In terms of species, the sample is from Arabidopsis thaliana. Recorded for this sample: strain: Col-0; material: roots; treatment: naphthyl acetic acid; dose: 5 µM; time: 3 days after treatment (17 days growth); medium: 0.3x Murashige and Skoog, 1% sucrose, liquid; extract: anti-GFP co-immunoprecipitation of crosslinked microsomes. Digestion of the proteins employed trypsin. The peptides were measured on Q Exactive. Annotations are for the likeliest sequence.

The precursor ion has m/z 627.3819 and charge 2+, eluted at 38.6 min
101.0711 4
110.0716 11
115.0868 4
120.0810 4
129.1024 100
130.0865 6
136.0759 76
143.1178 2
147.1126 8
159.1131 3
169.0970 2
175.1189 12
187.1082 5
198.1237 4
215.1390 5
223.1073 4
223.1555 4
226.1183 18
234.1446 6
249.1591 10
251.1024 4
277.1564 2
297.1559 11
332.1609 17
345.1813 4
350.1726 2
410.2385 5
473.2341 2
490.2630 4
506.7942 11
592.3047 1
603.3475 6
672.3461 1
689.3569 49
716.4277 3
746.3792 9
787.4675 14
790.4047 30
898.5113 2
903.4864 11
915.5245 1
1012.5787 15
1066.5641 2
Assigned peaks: 147.1126 -> y1; 234.1446 -> y2; 490.2630 -> y4; 603.3475 -> y5; 716.4277 -> y6; 787.4675 -> y7; 915.5245 -> y8; 1012.5787 -> y9; 506.7942 -> y9++; 129.1024 -> y1-H2O; 130.0865 -> y1-NH3; 345.1813 -> y3-NH3; 473.2341 -> y4-NH3; 101.0711 -> imm(Q)
Leading candidate: IKPQALLQQSK
ID confidence: high
Mods: none | Elemental formula: C56H100N16O16 | Calculated mass: 1252.7503 Da | Precursor error: -0.9 ppm | Intensity explained: 37%
Probably co-isolated: VSYITPSTTQR/2 at m/z 626.83, with 175.1189 -> y1; 187.1082 -> b2; 350.1726 -> b3; 592.3047 -> y5; 689.3569 -> y6; 790.4047 -> y7; 903.4864 -> y8